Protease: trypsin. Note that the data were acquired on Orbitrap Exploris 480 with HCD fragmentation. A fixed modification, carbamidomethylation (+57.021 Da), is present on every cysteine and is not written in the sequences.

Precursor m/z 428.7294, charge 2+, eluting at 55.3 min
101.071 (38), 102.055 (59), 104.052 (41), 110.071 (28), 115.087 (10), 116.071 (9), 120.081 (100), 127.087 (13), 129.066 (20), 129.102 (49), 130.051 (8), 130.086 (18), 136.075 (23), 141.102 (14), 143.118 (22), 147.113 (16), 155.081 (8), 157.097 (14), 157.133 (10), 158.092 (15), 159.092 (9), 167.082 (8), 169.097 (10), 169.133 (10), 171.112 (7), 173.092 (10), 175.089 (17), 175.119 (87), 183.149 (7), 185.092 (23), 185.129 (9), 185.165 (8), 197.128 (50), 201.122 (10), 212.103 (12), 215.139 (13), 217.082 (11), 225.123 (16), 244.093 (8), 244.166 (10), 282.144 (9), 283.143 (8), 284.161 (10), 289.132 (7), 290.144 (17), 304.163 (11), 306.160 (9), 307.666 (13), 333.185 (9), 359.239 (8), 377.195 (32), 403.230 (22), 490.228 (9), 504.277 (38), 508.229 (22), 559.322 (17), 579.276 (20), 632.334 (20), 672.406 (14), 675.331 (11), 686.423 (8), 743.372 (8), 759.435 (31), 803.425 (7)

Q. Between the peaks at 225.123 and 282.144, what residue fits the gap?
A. That is a gap of 57.021, so it matches glycine (G) (residue mass 57.021).

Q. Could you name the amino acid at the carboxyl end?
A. Arginine, written R.

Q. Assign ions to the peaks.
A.
175.119 → y1
290.144 → y2
403.230 → y3
504.277 → y4
632.334 → y6
225.123 → b2
282.144 → b3
158.092 → y1-NH3
307.666 → y6-H2O^2
197.128 → a2
101.071 → immonium Q

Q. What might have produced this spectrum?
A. [Gln->pyro-Glu]-QIGATLDR
Assignment confidence: confident

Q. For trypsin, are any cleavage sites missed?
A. No, none.